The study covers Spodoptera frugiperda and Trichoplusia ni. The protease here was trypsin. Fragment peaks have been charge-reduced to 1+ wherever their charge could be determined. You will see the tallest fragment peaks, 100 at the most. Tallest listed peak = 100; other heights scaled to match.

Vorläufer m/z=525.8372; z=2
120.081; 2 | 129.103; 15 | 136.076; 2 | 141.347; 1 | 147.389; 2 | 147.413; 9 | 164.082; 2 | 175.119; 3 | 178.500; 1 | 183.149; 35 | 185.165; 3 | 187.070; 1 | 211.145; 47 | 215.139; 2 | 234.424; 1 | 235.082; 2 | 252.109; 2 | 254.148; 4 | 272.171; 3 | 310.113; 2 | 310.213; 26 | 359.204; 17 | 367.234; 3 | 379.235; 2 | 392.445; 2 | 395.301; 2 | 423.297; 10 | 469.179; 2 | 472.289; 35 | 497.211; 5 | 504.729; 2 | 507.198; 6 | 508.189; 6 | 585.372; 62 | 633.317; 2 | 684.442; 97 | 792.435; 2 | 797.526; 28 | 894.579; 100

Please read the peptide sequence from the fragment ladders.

The precursor's neutral mass is 1049.660 Da, given m/z 525.8372 and charge 2+.

y series (read from the C-terminus; start 19.018, water plus a proton):
y1 175.119: +156.101 = R
y2 272.171: +97.052 = P
y3 359.204: +87.033 = S
y4 472.289: +113.085 = L/I
y5 585.372: +113.083 = L/I
y6 684.442: +99.070 = V
y7 797.526: +113.084 = L/I
y8 894.579: +97.053 = P
From the final y ion to the full peptide (MH+): 156.09 = possibly R, or G + V (order not shown)

In the b series, reading runs from the N-terminus and begins at a proton (1.007):
b? 254.148: +253.141 = possibly P + R (order not shown)
b? 367.234: +113.086 = L/I

Reading, N- to C-terminus: [156.09 Da]PLVLLSPR (unresolved stretches are given as masses). L = Leu or Ile.

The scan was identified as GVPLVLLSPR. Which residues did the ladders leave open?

The gap of 156.09 is GV, calculated 156.090.
The whole peptide comes to 1049.660 Da, against 1049.660 measured.

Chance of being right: 99%
Marked peaks: a2+ at 129.103, y1+ at 175.119, PL-CO internal at 183.149, PL internal at 211.145, b3+ at 254.148, y2+ at 272.171, VPL internal at 310.213, y3+ at 359.204, b4+ at 367.234, PLVL internal at 423.297, y4+ at 472.289, y5+ at 585.372, y6+ at 684.442, y7+ at 797.526, y8+ at 894.579